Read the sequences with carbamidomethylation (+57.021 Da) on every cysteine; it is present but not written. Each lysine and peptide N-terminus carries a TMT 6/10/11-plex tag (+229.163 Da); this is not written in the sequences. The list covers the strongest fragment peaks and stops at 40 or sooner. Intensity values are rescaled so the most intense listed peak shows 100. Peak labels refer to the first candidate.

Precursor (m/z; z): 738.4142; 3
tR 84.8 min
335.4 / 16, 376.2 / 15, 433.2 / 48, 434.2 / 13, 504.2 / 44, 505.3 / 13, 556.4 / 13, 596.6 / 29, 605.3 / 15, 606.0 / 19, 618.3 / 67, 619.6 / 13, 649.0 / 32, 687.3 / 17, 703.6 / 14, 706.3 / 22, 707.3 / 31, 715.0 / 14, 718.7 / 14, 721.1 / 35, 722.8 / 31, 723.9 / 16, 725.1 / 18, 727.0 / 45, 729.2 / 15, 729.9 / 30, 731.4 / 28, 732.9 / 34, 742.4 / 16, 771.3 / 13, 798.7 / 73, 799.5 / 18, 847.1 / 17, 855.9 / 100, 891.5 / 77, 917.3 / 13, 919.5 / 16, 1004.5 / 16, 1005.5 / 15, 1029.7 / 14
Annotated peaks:
ion	m/z
b4^2	335.4
y1	376.2
y2	433.2
y2+i	434.2
y3	504.2
y3+i	505.3
b10^2	605.3
y4	618.3
b11^2	649.0
y5	731.4
b14^2	798.7
b15^2	855.9
y7	917.3
b17^2	919.5
y8	1004.5
ID: RPADVSPASVSGELNAGK
How sure: 99%
Not ruled out: n/a
PTMs: only the fixed ones
Protein: Ubiquitin carboxyl-terminal hydrolase 8 (Usp8, Q80U87)
Protein's organism: Mus musculus
Residues the ladder does not order: R1-D4, V5-V10, G12-E13

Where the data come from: Species listed for the study: Homo sapiens and Mus musculus. Urea lysis, reduction/alkylation, methanol-chloroform precipitation, LysC/trypsin digestion, TMT10-plex labelling, basic-pH reversed-phase fractionation (12 fractions), nanoLC C18 with SPS-MS3 on an Orbitrap Fusion. Sample conditions: material: hippocampus; tmt channels: Ubqln2 knockout and wild type littermates mixed; method: TMT10-plex SPS-MS3, Orbitrap Fusion; fraction: 4. The proteins were cleaved with trypsin. Fragmentation technique: CID. The fragment scans are low resolution (about ±0.5 m/z).